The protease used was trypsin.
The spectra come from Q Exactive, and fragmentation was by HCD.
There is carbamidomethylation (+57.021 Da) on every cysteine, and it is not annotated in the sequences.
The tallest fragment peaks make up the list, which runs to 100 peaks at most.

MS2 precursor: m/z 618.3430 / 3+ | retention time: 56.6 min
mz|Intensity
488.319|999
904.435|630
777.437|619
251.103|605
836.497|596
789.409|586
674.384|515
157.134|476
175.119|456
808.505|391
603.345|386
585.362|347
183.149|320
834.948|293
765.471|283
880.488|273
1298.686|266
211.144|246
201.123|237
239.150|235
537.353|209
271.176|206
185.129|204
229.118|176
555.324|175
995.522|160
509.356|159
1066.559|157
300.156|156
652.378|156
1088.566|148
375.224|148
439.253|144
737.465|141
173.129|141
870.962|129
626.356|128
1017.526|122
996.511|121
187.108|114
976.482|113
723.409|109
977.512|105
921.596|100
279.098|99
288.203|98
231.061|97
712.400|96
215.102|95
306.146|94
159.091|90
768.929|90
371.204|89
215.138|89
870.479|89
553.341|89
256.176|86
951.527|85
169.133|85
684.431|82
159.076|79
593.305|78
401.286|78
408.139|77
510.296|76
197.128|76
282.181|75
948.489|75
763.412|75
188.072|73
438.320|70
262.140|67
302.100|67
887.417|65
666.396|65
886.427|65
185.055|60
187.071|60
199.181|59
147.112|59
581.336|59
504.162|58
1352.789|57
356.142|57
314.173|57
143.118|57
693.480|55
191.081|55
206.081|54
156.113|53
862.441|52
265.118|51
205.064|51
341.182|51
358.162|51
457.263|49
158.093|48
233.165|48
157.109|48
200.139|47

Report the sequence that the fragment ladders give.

Precursor: m/z 618.3430; charge: 3+; neutral mass: 1852.007 Da.

Stepping through the y ions from the C-terminus, beginning from water plus a proton (19.018):
y1 175.119: +156.101 = R
y2 288.203: +113.084 = L/I
y3 401.286: +113.083 = L/I
y4 488.319: +87.033 = S
y5 603.345: +115.026 = D
y6 674.384: +71.039 = A
y7 789.409: +115.025 = D
y8 904.435: +115.026 = D
y9 1017.526: +113.091 = L/I
y10 1088.566: +71.040 = A
y12 1298.686: +210.120 = a gap (could be L/I + P, in either order)
How far from the last y ion to MH+? 554.33 = a gap, left open

Series: b; read from: N-terminus; start: a proton (1.007):
b2 185.129: +184.122 = a gap (could be A + L/I, in either order)
b3 300.156: +115.027 = D
b5 555.324: +255.168 = a gap (could be R + V, in either order)
b6 652.378: +97.054 = P
b7 765.471: +113.093 = L/I
b8 836.497: +71.026 = A

Sequence with mass gaps: [184.122]D[255.168]PLALDDADSLLR. Read L as L or I.

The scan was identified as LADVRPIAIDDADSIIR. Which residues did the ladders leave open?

- LA: calculated 184.121, observed 184.122
- VR: calculated 255.170, observed 255.168
Whole peptide: calculated 1852.005 Da, measured 1852.007.

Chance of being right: 0.99
Ion assignments:
175.12 → y1
288.20 → y2
401.29 → y3
488.32 → y4
603.35 → y5
674.38 → y6
789.41 → y7
904.44 → y8
1017.53 → y9
1088.57 → y10
1298.69 → y12
777.44 → y14++
834.95 → y15++
870.48 → y16++
185.13 → b2
300.16 → b3
555.32 → b5
652.38 → b6
765.47 → b7
836.50 → b8
157.11 → y1-H2O
158.09 → y1-NH3
271.18 → y2-NH3
886.43 → y8-H2O
887.42 → y8-NH3
768.93 → y14-NH3++
157.13 → a2
737.47 → a7
808.51 → a8
159.08 → int. AD-CO
173.13 → int. SI-CO
183.15 → int. PI-CO
187.07 → int. AD
187.11 → int. DV-CO
201.12 → int. SI
211.14 → int. PI
215.10 → int. DV
229.12 → int. ID
231.06 → int. DD
256.18 → int. VR
282.18 → int. PIA
302.10 → int. DDA
371.20 → int. DVR
510.30 → int. PIAID